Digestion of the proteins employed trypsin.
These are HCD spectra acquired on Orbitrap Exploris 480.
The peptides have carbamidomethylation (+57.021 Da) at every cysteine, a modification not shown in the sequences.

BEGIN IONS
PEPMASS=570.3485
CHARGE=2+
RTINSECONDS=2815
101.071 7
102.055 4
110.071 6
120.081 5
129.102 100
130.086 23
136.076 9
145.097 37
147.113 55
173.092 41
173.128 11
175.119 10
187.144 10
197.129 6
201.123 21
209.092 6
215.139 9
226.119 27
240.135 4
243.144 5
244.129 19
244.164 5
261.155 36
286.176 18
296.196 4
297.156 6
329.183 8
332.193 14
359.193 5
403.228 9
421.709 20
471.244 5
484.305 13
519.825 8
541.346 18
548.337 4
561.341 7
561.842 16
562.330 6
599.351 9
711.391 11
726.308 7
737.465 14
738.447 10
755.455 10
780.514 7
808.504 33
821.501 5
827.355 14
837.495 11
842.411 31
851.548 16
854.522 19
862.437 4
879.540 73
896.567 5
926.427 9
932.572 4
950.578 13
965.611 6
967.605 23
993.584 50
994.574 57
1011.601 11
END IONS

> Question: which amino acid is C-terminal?
K (lysine).

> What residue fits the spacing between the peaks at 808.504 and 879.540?
A gap of 71.036 fits alanine (A), residue mass 71.037.

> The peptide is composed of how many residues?
11 amino acid residues.

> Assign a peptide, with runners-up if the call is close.
  TALVRPVAANK, 99%

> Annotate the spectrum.
129.10 y1-H2O, 130.09 y1-NH3, 145.10 a2, 147.11 y1, 173.09 b2, 197.13 PV internal, 243.14 y2-H2O, 244.13 y2-NH3, 261.16 y2, 286.18 b3, 332.19 y3, 403.23 y4, 484.31 y9²⁺, 519.83 y10²⁺, 541.35 b5, 561.34 precursor-H2O²⁺, 599.35 y6, 737.47 b7, 755.46 y7, 780.51 a8, 808.50 b8, 837.50 y8-NH3, 851.55 a9, 854.52 y8, 879.54 b9, 950.58 y9-NH3, 967.61 y9, 993.58 b10

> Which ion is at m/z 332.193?
m/z 332.193 corresponds to y3, i.e. the last 3 residues (ANK), charge 1+.